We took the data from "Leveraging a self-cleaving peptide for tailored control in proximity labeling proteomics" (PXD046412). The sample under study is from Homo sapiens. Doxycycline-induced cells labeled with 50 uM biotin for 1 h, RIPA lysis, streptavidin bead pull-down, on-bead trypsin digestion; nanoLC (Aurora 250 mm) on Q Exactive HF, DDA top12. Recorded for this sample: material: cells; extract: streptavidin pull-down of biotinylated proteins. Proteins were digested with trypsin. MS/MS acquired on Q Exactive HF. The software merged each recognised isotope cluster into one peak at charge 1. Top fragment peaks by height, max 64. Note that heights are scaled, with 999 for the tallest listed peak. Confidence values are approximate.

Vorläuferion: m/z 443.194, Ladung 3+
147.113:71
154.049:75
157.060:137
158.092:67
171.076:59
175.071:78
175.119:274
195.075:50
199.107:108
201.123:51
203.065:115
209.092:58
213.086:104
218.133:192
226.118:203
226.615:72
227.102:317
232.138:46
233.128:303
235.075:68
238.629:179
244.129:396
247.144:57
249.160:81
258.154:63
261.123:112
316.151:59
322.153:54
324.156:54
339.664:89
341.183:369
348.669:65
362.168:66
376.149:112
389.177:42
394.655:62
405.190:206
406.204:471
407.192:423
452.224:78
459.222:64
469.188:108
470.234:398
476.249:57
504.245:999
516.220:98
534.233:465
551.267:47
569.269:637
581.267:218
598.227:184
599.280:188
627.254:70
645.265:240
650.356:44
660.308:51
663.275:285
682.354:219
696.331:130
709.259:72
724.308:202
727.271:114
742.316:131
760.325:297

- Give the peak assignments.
  175.119 -> y1 +R, 322.153 -> y2 +M(+15.99), 469.188 -> y3 +M(+15.99), 598.227 -> y4 +E, 727.271 -> y5 +E, 244.129 -> b2 +KD, 341.183 -> b3 +P, 504.245 -> b4 +Y, 158.092 -> y1-NH3, 258.154 -> y2-CH4SO, 405.190 -> y3-CH4SO, 534.233 -> y4-CH4SO, 663.275 -> y5-CH4SO, 709.259 -> y5-H2O, 760.325 -> y6-CH4SO, 226.118 -> b2-H2O, 227.102 -> b2-NH3, 324.156 -> b3-NH3, 476.249 -> a4, 376.149 -> internal-DPY

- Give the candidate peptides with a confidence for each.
  KDPYPEEM(+15.99)M(+15.99)R
Match confidence: 99%

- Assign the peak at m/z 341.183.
  Peak at m/z 341.183, assigned b3: the first 3 residues (KDP), charge 1+.

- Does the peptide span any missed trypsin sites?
  The chain stayed uncut after K1, which makes 1.

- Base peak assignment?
  The annotation at m/z 504.245 is b4, which stands for the first 4 residues (KDPY), charge 1+.

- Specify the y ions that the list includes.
  y1, y2, y3, y4 and y5.